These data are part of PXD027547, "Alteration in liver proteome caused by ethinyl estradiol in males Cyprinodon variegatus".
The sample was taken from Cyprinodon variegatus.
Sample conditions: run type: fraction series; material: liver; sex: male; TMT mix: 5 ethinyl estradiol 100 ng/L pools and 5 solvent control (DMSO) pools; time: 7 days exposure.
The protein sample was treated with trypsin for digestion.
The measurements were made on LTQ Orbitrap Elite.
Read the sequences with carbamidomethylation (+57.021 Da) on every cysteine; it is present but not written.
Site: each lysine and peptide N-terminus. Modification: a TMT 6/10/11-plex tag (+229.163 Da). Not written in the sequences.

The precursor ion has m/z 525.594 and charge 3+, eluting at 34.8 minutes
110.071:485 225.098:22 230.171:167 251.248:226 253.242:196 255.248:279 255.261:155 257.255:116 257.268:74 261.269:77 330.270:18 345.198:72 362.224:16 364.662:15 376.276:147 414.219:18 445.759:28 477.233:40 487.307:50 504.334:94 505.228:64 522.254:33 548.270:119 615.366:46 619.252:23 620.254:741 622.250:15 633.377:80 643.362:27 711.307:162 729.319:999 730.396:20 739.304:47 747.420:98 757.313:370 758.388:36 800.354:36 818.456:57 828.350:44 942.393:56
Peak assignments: imm H at 110.071; tag ion at 230.171; b1 at 345.198; y1 at 376.276; a2 at 477.233; y2-NH3 at 487.307; y2 at 504.334; b2 at 505.228; y3-H2O at 615.366; b3 at 620.254; y3 at 633.377; a4 at 729.319; y4-NH3 at 730.396; b4-H2O at 739.304; y4 at 747.420; b4 at 757.313; a5 at 800.354; y5 at 818.456; b5 at 828.350; b6 at 942.393
ID: DCDHANEQK
Match confidence: high
Modified residues: only the fixed ones; Calculated mass: 1573.7561 Da; Intensity explained: 69%; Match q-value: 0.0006; Source protein: CCHC-type zinc finger, nucleic acid binding protein a (A0A3Q2GIR4); Position in protein: 99-107; Observed mass: 1573.760 Da; Stretches of unproven order: none